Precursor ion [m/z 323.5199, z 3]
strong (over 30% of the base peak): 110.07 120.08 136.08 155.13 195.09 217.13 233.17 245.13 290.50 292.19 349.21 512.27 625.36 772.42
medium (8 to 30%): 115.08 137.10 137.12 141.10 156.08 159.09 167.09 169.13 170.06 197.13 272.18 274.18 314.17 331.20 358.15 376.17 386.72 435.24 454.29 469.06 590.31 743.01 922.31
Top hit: VPFIYGHK(+8.01)
Chance of being right: 99%
Modifications: a heavy SILAC label on K8
Calculated monoisotopic mass: 967.5371 Da
Precursor error: +0.8 ppm
Matched intensity: 78%
Bond coverage: 7 of 7
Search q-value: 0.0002
Protein: Very-long-chain enoyl-CoA reductase (TECR, Q9NZ01)
Position in protein: 109-116
Species: Homo sapiens
Neutral mass: 967.538 Da
Order taken from the database: none
Fragment assignments: 217.13: internal-PF-CO, 120.08: imm(F), 245.13: internal-PF, 512.27: y4, 136.08: imm(Y), 110.07: imm(H), 625.36: y5, 155.13: y1, 292.19: y2, 349.21: y3, 772.42: y6, 290.50: y7 3+, 195.09: internal-GH, 137.12: y1-H2O, 274.18: y2-H2O, 358.15: internal-YGH, 167.09: internal-GH-CO, 197.13: b2, 386.72: y6 2+, 331.20: y3-H2O, 169.13: a2, 435.24: y7 2+

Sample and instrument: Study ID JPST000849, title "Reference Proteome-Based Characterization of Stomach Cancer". This one is from Homo sapiens. Experimental condition: strain: SNU-1; material: cells; health: stomach cancer; fraction: fraction 7. Cleavage enzyme: trypsin. The fragmentation method was HCD, and the measurements were made on Q Exactive.